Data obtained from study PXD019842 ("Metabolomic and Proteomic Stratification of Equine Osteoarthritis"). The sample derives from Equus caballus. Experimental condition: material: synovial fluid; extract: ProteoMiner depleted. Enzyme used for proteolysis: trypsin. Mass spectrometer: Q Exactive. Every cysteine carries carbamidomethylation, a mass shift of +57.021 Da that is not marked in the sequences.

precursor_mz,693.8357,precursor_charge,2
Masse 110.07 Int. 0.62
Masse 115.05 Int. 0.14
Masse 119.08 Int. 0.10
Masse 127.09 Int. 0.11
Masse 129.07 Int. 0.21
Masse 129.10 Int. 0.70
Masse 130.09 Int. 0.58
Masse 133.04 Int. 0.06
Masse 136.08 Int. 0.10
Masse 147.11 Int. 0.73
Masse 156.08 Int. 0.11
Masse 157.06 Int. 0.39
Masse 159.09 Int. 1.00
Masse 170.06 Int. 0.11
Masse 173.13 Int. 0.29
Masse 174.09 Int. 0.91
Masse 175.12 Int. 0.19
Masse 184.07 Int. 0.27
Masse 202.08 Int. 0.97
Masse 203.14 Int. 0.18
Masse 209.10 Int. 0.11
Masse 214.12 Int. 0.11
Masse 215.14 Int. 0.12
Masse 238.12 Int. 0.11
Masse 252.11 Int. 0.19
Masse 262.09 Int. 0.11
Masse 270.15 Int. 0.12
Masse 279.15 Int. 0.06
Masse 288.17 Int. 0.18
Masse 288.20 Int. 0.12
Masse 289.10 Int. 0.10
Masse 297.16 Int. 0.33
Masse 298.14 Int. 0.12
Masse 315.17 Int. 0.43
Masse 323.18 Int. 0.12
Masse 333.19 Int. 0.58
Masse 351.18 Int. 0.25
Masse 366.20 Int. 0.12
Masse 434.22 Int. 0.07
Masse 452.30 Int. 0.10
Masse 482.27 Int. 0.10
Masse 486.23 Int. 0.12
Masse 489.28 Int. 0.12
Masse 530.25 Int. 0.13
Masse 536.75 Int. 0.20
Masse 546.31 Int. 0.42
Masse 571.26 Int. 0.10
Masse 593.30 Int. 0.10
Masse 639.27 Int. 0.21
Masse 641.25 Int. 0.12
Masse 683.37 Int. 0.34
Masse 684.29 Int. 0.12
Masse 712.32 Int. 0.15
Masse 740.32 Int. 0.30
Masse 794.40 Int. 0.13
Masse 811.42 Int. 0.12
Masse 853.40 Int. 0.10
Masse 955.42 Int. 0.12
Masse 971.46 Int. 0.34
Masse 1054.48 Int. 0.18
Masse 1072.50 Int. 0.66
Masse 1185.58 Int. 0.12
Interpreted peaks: 147.11 -> y1 +K; 333.19 -> y2 +W; 489.28 -> y4 +GV; 546.31 -> y5 +G; 683.37 -> y6 +H; 811.42 -> y7 +Q; 971.46 -> y8 +C; 486.23 -> y8^2; 1072.50 -> y9 +T; 536.75 -> y9^2; 1185.58 -> y10 +L; 593.30 -> y10^2; 202.08 -> b2 +NS; 315.17 -> b3 +L; 955.42 -> b9; 1054.48 -> b10 +V; 129.10 -> y1-H2O; 130.09 -> y1-NH3; 794.40 -> y7-NH3; 184.07 -> b2-H2O; 297.16 -> b3-H2O; 298.14 -> b3-NH3; 174.09 -> a2; 115.05 -> internal GG; 214.12 -> internal GGV; 215.14 -> internal LT; 252.11 -> internal HGG; 262.09 -> internal TC; 289.10 -> internal CQ; 351.18 -> internal HGGV; 110.07 -> imm. H; 133.04 -> imm. C(cam); 159.09 -> imm. W
Hits:
1. NSLTCQHGGVWK [firm, 99%]
Modified residues: only the fixed ones
Molecular formula: C59H91N19O18S
Mass error: +4.2 ppm
Bonds covered: 10 of 11
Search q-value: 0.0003
Organism: Equus caballus
Residues the ladder does not order: N1-S2